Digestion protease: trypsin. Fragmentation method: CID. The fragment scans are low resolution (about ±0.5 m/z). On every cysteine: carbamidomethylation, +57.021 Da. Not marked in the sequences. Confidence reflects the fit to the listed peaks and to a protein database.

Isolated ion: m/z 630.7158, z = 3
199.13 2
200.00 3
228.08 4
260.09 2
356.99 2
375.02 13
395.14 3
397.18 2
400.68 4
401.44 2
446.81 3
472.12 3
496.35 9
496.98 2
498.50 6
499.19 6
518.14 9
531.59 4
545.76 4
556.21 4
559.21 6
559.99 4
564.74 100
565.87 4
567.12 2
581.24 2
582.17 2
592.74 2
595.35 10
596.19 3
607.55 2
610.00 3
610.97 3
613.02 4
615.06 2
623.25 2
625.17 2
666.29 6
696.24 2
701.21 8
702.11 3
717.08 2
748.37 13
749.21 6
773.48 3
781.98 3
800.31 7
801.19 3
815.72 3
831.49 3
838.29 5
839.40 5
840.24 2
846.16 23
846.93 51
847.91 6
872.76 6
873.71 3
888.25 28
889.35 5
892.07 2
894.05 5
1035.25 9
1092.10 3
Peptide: VVPVPSSIDPVVAASVLLK [0.99]
Mods: none
Calculated mass: 1889.1238 Da
Mass error: +1.0 ppm
Explained intensity: 28%
Neutral mass: 1889.126 Da
Order not fixed by the main ion series: P3-V4, P5-I8, D9-P10, V16-L17, L18-K19
Ions assigned:
199.13 2 b2
200.00 3 unassigned
228.08 4 unassigned
260.09 2 y2
356.99 2 unassigned
375.02 13 unassigned
395.14 3 b4
397.18 2 unassigned
400.68 4 unassigned
401.44 2 unassigned
446.81 3 unassigned
472.12 3 y4
496.35 9 b10 2+
496.98 2 unassigned
498.50 6 unassigned
499.19 6 unassigned
518.14 9 unassigned
531.59 4 unassigned
545.76 4 b11 2+
556.21 4 y11 2+
559.21 6 y5
559.99 4 unassigned
564.74 100 unassigned
565.87 4 unassigned
567.12 2 unassigned
581.24 2 unassigned
582.17 2 unassigned
592.74 2 unassigned
595.35 10 b12 2+
596.19 3 unassigned
607.55 2 unassigned
610.00 3 unassigned
610.97 3 unassigned
613.02 4 unassigned
615.06 2 unassigned
623.25 2 unassigned
625.17 2 unassigned
666.29 6 unassigned
696.24 2 unassigned
701.21 8 y7
702.11 3 y7 iso1
717.08 2 unassigned
748.37 13 y15 2+
749.21 6 unassigned
773.48 3 unassigned
781.98 3 unassigned
800.31 7 y8
801.19 3 y8 iso1
815.72 3 unassigned
831.49 3 unassigned
838.29 5 unassigned
839.40 5 unassigned
840.24 2 unassigned
846.16 23 unassigned
846.93 51 y17 2+
847.91 6 unassigned
872.76 6 unassigned
873.71 3 unassigned
888.25 28 unassigned
889.35 5 unassigned
892.07 2 unassigned
894.05 5 unassigned
1035.25 9 unassigned
1092.10 3 unassigned